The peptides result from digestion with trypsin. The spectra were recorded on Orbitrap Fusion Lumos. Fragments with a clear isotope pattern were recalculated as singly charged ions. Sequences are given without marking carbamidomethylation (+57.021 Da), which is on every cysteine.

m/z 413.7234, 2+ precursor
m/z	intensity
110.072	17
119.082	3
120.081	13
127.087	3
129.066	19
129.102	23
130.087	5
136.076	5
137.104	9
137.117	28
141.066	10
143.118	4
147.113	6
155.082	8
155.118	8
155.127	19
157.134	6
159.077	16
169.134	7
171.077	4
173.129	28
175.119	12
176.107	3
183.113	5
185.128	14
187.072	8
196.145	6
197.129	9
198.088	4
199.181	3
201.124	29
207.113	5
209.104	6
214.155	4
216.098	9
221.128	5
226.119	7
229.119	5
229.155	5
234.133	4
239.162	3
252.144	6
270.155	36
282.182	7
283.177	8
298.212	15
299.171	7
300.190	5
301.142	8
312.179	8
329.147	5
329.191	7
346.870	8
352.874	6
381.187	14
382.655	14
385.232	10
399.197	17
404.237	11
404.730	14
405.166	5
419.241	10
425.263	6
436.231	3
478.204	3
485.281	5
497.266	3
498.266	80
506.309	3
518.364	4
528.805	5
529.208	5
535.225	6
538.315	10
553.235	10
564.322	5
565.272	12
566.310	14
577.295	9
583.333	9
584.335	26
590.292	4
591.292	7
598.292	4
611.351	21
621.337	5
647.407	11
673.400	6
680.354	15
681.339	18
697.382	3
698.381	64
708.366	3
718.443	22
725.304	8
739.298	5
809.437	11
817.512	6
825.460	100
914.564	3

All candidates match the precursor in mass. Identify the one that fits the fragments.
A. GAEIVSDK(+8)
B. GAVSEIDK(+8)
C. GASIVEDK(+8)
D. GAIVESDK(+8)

(C)
Series b and y, matched ions: 4 for A, 4 for B, 8 for C and 4 for D.

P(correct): 99%
Matched peaks: y4+ = 498.266, y6+ = 698.381, y2+ = 270.155, y1-H2O+ = 137.117, y5+ = 611.351, y1+ = 155.127, b2+ = 129.066, y3+ = 399.197, y3-H2O+ = 381.187, b3+ = 216.098, int SIV-H2O = 282.182, y2-H2O+ = 252.144, int SIV = 300.190, b3-H2O+ = 198.088